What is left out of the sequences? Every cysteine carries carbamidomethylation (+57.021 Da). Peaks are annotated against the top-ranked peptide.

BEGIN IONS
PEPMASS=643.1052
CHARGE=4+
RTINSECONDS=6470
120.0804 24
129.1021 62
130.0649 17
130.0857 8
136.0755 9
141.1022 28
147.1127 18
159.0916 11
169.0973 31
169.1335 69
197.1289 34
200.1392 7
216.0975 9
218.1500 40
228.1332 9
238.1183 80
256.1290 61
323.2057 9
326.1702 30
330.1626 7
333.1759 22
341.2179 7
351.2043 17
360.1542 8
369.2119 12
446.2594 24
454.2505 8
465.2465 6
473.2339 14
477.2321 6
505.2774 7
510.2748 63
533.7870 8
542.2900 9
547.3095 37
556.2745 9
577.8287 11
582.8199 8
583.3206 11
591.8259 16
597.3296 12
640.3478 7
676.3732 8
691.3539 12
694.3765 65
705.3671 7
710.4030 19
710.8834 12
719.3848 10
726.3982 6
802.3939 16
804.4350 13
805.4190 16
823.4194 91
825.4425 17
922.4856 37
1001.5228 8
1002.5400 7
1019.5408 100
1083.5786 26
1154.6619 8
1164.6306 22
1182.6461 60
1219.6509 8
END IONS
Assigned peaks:
  1019.5408 y9
  823.4194 y7
  238.1183 internal PAS-H2O
  169.1335 internal VP-CO
  694.3765 y6
  510.2748 y9^2
  129.1021 y1-H2O
  256.1290 internal PAS
  1182.6461 b13
  218.1500 y2
  547.3095 y5
  922.4856 y8
  197.1289 internal VP
  169.0973 internal PA
  326.1702 internal PVE
  141.1022 b3-H2O^2
  1083.5786 b12
  120.0804 imm F
  446.2594 y4
  333.1759 y3
  1164.6306 b13-H2O
  147.1127 y1
  591.8259 b13^2
  597.3296 b7
  369.2119 b4-NH3
  583.3206 b13-NH3^2
  719.3848 b16^2
  228.1332 internal LN
  216.0975 internal NT
  542.2900 b12^2
  582.8199 b13-H2O^2
  1001.5228 y9-H2O
  676.3732 y6-H2O
  1219.6509 y11
  130.0857 y1-NH3
  454.2505 b10-H2O^2
  640.3478 b14^2
  330.1626 internal TID
  200.1392 y2-H2O
  477.2321 internal VEFT
Peptide call: VKASGPGLNTTGVPASLPVEFTIDAK (high, 99%)
PTMs: none | Elemental formula: C115H189N29O37 | Precursor error: +4.6 ppm | Share of listed intensity explained: 82% | Taxon: Homo sapiens | Precursor neutral mass: 2568.392 Da | Residues whose order the peaks leave open: V1-G7, L8-G12

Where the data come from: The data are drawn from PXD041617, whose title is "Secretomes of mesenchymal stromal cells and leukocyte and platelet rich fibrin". The sample material stems from Homo sapiens. Sample conditions: material: L-PRF conditioned medium; extract: conditioned medium, 3 kDa ultrafiltration. The enzyme used for digestion was trypsin. Peptides were fragmented with HCD and the spectra were recorded on LTQ Orbitrap Elite.